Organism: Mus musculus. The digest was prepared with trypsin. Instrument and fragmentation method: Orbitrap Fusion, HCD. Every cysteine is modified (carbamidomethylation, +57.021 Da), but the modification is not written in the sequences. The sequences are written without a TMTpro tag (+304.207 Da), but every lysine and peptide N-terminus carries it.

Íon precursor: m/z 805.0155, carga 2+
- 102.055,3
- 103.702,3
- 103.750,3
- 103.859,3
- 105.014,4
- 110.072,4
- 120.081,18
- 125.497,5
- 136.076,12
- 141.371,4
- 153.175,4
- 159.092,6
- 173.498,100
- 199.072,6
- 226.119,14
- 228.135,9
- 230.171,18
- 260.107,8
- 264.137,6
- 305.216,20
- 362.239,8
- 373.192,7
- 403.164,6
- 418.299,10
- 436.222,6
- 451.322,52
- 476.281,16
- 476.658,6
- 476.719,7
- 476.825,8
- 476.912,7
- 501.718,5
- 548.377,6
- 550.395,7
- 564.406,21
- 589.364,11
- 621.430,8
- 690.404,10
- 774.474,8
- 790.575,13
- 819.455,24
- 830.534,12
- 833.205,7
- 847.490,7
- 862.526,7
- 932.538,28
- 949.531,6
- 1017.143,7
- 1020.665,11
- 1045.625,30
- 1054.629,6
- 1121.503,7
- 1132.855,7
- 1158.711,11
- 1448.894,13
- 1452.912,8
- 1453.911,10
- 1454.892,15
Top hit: GNITELLLK
Reliability: very strong
Could also be: none
Modified residues: only the fixed ones
Elemental formula: C61[13C]14H131N13[15N]4O20
Monoisotopic mass: 1608.0107 Da
Error: +3.5 ppm
Bond coverage: 7 of 8
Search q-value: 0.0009
Source protein: Staphylococcal nuclease domain-containing protein 1 (Snd1, Q78PY7)
Residues: 282-290
Species: Mus musculus
Observed mass: 1608.016 Da
Order not shown by the fragments: T4-E5
Peak annotations: y1 (451.32) | y2 (564.41) | y4 (790.58) | y6 (1020.67) | b1 (362.24) | b2 (476.28) | b3 (589.36) | b5 (819.46) | b6 (932.54) | b7 (1045.63) | b8 (1158.71) | Imm-E (102.06) | intact tag (305.22)